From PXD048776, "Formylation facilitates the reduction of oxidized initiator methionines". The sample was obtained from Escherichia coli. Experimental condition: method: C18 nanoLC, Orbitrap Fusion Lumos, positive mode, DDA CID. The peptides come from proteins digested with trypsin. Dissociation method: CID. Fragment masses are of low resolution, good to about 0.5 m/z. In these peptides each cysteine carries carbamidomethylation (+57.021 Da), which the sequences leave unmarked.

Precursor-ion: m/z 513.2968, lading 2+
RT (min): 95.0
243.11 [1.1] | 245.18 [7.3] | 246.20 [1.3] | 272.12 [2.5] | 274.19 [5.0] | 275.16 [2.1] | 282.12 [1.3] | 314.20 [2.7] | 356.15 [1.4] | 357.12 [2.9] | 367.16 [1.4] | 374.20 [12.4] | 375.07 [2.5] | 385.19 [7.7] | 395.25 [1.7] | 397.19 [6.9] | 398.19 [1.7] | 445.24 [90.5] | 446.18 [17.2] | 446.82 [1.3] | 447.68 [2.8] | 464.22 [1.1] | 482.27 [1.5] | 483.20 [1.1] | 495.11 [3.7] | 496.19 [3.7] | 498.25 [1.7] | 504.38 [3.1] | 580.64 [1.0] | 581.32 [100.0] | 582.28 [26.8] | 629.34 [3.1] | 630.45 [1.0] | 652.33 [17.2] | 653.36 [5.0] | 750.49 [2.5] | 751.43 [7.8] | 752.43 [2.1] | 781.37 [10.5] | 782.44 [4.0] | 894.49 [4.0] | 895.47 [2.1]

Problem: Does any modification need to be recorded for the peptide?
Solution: The answer is no.

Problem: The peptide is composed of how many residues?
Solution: Peptide length = 10 residues.

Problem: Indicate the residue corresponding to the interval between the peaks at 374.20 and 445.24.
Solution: Observed 71.04, residue mass 71.04, matched to alanine (A).

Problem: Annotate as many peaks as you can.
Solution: y2 245.18, y3 374.20, y4 445.24, y6 629.34, b4 397.19, b6 581.32, b7 652.33, b8 781.37, p-H2O^2 504.38, y3+i 375.07, b4+i 398.19, y4+i 446.18, b6+i 582.28, y6+i 630.45, b7+i 653.36, b8+i 782.44

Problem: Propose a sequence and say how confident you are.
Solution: IDPALAAEIL
P(correct): 0.99

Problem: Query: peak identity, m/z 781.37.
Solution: m/z 781.37 corresponds to b8, i.e. the first 8 residues (IDPALAAE), charge 1+.

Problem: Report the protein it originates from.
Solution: Aminopeptidase N (pepN, P04825), residues 608 to 617.